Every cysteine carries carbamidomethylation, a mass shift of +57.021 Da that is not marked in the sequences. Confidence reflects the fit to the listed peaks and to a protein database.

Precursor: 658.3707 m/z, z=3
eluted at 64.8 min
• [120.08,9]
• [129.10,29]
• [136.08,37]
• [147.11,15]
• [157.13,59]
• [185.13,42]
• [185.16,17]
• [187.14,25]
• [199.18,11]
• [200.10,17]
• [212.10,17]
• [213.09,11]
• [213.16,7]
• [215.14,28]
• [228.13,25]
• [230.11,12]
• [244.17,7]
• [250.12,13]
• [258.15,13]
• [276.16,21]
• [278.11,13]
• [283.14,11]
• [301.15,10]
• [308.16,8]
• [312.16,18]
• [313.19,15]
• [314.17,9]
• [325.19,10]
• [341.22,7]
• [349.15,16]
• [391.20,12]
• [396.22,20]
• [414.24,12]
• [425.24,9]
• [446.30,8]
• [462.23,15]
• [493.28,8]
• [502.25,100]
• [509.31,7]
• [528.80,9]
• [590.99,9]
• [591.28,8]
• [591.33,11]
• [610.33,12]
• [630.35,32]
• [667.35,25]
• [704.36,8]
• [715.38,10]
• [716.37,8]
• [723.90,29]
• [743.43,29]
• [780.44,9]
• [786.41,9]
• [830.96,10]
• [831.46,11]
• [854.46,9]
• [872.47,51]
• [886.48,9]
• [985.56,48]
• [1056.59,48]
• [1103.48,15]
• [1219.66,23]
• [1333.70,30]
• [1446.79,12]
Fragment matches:
| m/z | ion |
|---|---|
| 147.11 | y1 +K |
| 276.16 | y2 +E |
| 502.25 | y4 +PE |
| 630.35 | y5 +K |
| 743.43 | y6 +L |
| 872.47 | y7 +E |
| 985.56 | y8 +I |
| 493.28 | y8++ |
| 1056.59 | y9 +A |
| 528.80 | y9++ |
| 1219.66 | y10 +Y |
| 610.33 | y10++ |
| 1333.70 | y11 +N |
| 667.35 | y11++ |
| 1446.79 | y12 +I |
| 723.90 | y12++ |
| 780.44 | y13++ +I |
| 830.96 | y14++ +T |
| 185.13 | b2 +LA |
| 313.19 | b3 +Q |
| 414.24 | b4 +T |
| 129.10 | y1-H2O |
| 258.15 | y2-H2O |
| 854.46 | y7-H2O |
| 715.38 | y12-NH3++ |
| 886.48 | y15-NH3++ |
| 396.22 | b4-H2O |
| 509.31 | b5-H2O |
| 157.13 | a2 |
| 187.14 | internal TI-CO |
| 200.10 | internal AQ |
| 212.10 | internal QT-H2O |
| 215.14 | internal TI |
| 228.13 | internal IN |
| 230.11 | internal QT |
| 250.12 | internal NY-CO |
| 278.11 | internal NY |
| 283.14 | internal AQT-H2O |
| 301.15 | internal AQT |
| 314.17 | internal AIE |
| 341.22 | internal IIN |
| 349.15 | internal NYA |
| 391.20 | internal INY |
| 462.23 | internal INYA |
| 136.08 | imm Y |
| 831.46 | y14++ 13C |
Proposed peptide: LAQTIINYAIELKPEEK - confident
Mods: none | Chemical formula: C90H149N21O28 | Theoretical neutral mass: 1972.0881 Da | Precursor error: +1.1 ppm

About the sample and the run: Proteins were subjected to digestion with trypsin. Fragmentation was carried out by HCD, with Orbitrap Exploris 480 as the instrument.